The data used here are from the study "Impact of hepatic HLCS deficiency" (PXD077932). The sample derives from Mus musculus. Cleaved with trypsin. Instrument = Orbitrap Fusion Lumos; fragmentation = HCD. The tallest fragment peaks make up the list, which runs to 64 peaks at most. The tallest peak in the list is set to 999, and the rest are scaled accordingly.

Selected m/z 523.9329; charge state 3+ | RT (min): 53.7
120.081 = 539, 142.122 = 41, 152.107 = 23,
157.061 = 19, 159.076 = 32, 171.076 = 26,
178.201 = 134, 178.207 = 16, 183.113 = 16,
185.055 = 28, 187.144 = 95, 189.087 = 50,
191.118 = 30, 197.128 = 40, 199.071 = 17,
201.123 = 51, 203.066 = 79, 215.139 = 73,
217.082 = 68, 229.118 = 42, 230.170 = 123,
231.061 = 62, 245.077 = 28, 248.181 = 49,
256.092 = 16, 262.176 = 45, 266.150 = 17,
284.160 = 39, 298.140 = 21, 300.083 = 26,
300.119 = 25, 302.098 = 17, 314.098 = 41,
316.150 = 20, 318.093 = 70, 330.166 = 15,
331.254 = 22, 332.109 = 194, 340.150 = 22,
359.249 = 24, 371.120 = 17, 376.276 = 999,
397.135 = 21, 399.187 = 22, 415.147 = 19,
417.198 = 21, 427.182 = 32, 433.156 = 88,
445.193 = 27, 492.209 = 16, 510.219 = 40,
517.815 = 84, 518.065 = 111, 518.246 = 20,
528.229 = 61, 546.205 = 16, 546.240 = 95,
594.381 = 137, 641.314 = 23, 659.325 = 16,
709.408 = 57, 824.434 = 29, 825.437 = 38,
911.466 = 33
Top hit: LTSEDLSDDAFK[TMT6plex]
Match confidence: 0.98
Theoretical neutral mass: 1568.7773 Da
Precursor mass error: -0.3 ppm
Backbone bonds with an ion: 8 of 11
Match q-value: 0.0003
Protein's organism: Mus musculus
Measured neutral mass: 1568.777 Da
Residues the ladder does not order: L1-T2, S3-D5
Fragment ions: {"120.081": "immonium F", "171.076": "TS-18 internal", "183.113": "LS-18 internal", "185.055": "SD-18 internal", "187.144": "a2", "189.087": "TS internal", "197.128": "b2-18", "199.071": "SE-18 internal", "201.123": "LS internal", "203.066": "SD internal", "215.139": "b2", "217.082": "SE internal", "229.118": "DL internal", "230.170": "cleaved tag", "231.061": "DD internal", "245.077": "ED internal", "262.176": "y2^2", "284.160": "b3-18", "298.140": "DLS-18 internal", "300.083": "SDD-18 internal", "302.098": "DDA internal", "314.098": "SED-18 internal", "316.150": "DLS internal", "318.093": "SDD internal", "332.109": "SED internal", "359.249": "y1-17", "376.276": "y1", "433.156": "TSED internal", "445.193": "SEDL internal", "518.246": "a5", "528.229": "b5-18", "546.240": "b5", "594.381": "y3", "641.314": "b6-18", "659.325": "b6", "709.408": "y4", "824.434": "y5", "911.466": "y6"}